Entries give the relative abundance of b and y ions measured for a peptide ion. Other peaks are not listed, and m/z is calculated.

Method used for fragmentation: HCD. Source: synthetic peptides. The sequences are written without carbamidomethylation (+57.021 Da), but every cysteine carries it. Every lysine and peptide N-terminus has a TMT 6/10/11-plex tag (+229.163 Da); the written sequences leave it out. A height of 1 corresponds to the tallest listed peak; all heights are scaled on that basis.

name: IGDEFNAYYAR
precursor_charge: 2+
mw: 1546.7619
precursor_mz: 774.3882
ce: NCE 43
* 175.119;1.00 y1
* 644.345;0.83 b4
* 515.303;0.80 b3
* 905.457;0.70 b6
* 1033.474;0.42 y8
* 791.414;0.41 b5
* 976.494;0.37 b7
* 343.254;0.34 b1
* 904.431;0.22 y7
* 1205.522;0.22 y10
* 246.156;0.19 y2
* 409.219;0.15 y3
* 572.283;0.15 y4
* 643.320;0.15 y5
* 400.276;0.11 b2
* 1139.557;0.08 b8
* 757.363;0.05 y6
* 1148.501;0.02 y9

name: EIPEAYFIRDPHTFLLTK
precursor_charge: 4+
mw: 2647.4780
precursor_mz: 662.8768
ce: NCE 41
* 732.390;1.00 b10^2+
* 477.323;0.58 y2
* 590.407;0.44 y3
* 472.297;0.33 b2
* 359.213;0.29 b1
* 376.276;0.27 y1
* 703.492;0.21 y4
* 780.917;0.18 b11^2+
* 698.392;0.16 b4
* 769.429;0.15 b5
* 674.877;0.11 b9^2+
* 932.493;0.09 b6
* 849.446;0.07 b12^2+
* 951.608;0.07 y6
* 1079.561;0.04 b7
* 566.633;0.03 b12^3+
* 544.837;0.02 y7^2+
* 569.350;0.01 b3
* 899.970;0.01 b13^2+
* 1192.645;0.01 b8

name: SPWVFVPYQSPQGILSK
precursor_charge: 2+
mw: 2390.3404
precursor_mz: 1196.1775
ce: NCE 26
* 945.540;1.00 b6
* 1446.815;0.81 y11
* 846.471;0.54 b5
* 699.403;0.37 b4
* 971.609;0.27 y7
* 317.202;0.26 b1
* 1058.641;0.18 y8
* 576.392;0.15 y3
* 463.308;0.14 y2
* 600.334;0.14 b3
* 376.276;0.10 y1
* 1545.884;0.10 y12
* 1692.952;0.10 y13
* 746.497;0.08 y5
* 1038.080;0.06 y16^2+
* 1420.746;0.06 b10
* 723.911;0.05 y11^2+
* 1186.699;0.05 y9
* 1333.714;0.05 b9
* 689.476;0.03 y4
* 1205.656;0.03 b8
* 1349.763;0.03 y10
* 773.446;0.02 y12^2+
* 1792.021;0.02 y14
* 874.556;0.01 y6
* 1042.592;0.01 b7
* 1815.963;0.01 b14

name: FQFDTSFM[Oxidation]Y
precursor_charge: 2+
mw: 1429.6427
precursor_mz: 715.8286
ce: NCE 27
* 955.472;1.00 b6
* 1102.541;0.93 b7
* 329.117;0.60 y2
* 767.393;0.36 b4
* 868.440;0.36 b5
* 476.185;0.12 y3
* 1249.576;0.12 b8
* 505.297;0.11 b2
* 652.366;0.10 b3
* 182.081;0.05 y1
* 377.239;0.03 b1
* 563.217;0.02 y4
* 664.265;0.01 y5

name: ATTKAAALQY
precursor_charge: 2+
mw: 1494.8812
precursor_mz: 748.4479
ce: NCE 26
* 657.911;1.00 b9^2+
* 593.882;0.54 b8^2+
* 537.340;0.30 b7^2+
* 501.821;0.15 b6^2+
* 1186.756;0.07 b8
* 301.207;0.05 b1
* 310.140;0.05 y2
* 466.302;0.05 b5^2+
* 1073.672;0.05 b7
* 1195.688;0.04 y9
* 1002.635;0.03 b6
* 402.255;0.02 b2
* 860.561;0.02 b4
* 931.598;0.02 b5
* 1094.641;0.02 y8
* 423.224;0.01 y3
* 503.303;0.01 b3
* 993.593;0.01 y7

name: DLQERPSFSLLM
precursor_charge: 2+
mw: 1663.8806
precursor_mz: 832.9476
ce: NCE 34
* 758.422;1.00 b11^2+
* 701.880;0.82 b10^2+
* 345.197;0.71 b1
* 645.338;0.57 b9^2+
* 1320.698;0.45 y11
* 263.142;0.13 y2
* 715.382;0.13 b4
* 586.340;0.12 b3
* 950.513;0.12 y8
* 150.058;0.11 y1
* 458.281;0.11 b2
* 601.822;0.08 b8^2+
* 1289.669;0.05 b9
* 528.288;0.04 b7^2+
* 794.412;0.04 y7
* 871.484;0.04 b5
* 1207.614;0.04 y10
* 1402.753;0.04 b10
* 1079.555;0.03 y9